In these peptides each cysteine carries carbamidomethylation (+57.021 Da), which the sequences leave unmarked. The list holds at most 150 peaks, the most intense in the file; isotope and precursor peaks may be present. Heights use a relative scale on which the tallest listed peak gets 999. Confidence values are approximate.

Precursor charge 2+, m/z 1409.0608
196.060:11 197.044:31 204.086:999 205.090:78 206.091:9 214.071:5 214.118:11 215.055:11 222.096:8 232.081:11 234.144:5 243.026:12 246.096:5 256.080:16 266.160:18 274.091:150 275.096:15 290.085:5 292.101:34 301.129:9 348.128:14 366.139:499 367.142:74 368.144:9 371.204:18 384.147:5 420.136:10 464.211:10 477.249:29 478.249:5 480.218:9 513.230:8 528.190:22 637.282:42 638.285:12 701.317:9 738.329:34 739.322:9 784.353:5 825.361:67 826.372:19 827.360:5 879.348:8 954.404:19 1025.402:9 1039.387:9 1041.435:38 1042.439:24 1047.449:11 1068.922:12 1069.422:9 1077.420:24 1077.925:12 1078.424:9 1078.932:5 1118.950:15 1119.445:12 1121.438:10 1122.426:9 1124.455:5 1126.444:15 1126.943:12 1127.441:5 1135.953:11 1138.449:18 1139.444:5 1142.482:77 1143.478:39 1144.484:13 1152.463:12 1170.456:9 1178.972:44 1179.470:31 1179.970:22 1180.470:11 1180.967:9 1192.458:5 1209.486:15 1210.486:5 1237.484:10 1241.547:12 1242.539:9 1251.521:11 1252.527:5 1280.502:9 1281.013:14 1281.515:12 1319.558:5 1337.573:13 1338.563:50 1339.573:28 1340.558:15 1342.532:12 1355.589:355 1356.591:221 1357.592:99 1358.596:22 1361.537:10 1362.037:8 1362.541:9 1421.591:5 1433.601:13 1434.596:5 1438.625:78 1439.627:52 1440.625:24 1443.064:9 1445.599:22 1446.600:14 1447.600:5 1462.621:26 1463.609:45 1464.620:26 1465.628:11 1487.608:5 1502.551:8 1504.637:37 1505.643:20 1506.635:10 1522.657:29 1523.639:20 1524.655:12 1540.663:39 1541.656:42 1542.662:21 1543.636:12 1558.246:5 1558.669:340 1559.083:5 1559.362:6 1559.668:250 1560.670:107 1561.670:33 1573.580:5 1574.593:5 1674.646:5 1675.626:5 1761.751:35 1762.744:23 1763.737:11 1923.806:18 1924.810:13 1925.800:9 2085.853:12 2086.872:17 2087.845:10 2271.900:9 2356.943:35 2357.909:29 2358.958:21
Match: NVTSESTCCVAK with an N-glycan of about 1461 Da, composition not settled, taking the precursor as the M+1 isotope peak
Confidence: 90%
Other contenders: none
Marked peaks:
- 477.25: y4
- 637.28: y5
- 738.33: y6
- 825.36: y7
- 954.40: y8
- 1041.44: y9
- 1142.48: y10
- 1241.55: y11
- 214.12: b2
- 1138.45: b10
- 1209.49: b11
- 204.09: ox HexNAc
- 366.14: ox HexHexNAc
- 528.19: ox Hex2HexNAc
- 1355.59: Y0
- 1558.67: Y1
- 1761.75: Y2
- 1923.81: Y3
- 2085.85: Y4
- 420.14: internal CCV
- 205.09: ox HexNAc isotope
- 206.09: ox HexNAc 2nd isotope
- 367.14: ox HexHexNAc isotope
- 368.14: ox HexHexNAc 2nd isotope
- 478.25: y4 isotope
- 638.29: y5 isotope
- 1042.44: y9 isotope
- 1139.44: b10 isotope
- 1143.48: y10 isotope
- 1144.48: y10 2nd isotope
- 1210.49: b11 isotope
- 1242.54: y11 isotope
- 1356.59: Y0 isotope
- 1357.59: Y0 2nd isotope
- 1358.60: Y0 3rd isotope
- 1559.67: Y1 isotope
- 1560.67: Y1 2nd isotope
- 1561.67: Y1 3rd isotope
- 1762.74: Y2 isotope
- 1763.74: Y2 2nd isotope
- 1924.81: Y3 isotope
- 1925.80: Y3 2nd isotope
- 2086.87: Y4 isotope

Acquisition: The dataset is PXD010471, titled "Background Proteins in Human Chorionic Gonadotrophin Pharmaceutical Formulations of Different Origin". Organism: Homo sapiens. Enzymatic digestion was performed using trypsin. Spectra from Q Exactive, fragmentation method HCD.